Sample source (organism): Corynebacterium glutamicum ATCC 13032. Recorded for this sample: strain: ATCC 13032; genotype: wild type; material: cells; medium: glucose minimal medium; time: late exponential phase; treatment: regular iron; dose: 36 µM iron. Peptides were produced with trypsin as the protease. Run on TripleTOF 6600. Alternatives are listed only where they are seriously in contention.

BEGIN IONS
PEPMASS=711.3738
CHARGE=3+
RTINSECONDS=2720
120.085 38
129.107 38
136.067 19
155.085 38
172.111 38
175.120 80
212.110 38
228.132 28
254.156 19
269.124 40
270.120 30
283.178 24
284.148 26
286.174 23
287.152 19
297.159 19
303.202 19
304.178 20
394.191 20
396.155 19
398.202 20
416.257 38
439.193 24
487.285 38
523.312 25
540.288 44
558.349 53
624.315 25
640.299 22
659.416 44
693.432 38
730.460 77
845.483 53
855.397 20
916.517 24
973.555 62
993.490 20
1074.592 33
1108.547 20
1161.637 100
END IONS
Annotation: 175.120 = y1 | 659.416 = y6 | 730.460 = y7 | 845.483 = y8 | 855.397 = b9-NH3 | 916.517 = y9 | 973.555 = y10 | 1074.592 = y11 | 1161.637 = y12
Peptide: FGPGVQGTQVSTGADATAAIKR
Estimated probability: 0.90
Runners-up: none in contention
Modified residues: none
Calculated monoisotopic mass: 2131.1022 Da
Cleavages seen: 8 of 21
Source protein: Two-component system, response regulators consisting of a CheY-like receiver domain and a HTH DNA-binding domain (Cgl2935, Q8NLK7)
Residues: 57-78
Protein's organism: Corynebacterium glutamicum
Neutral mass: 2131.100 Da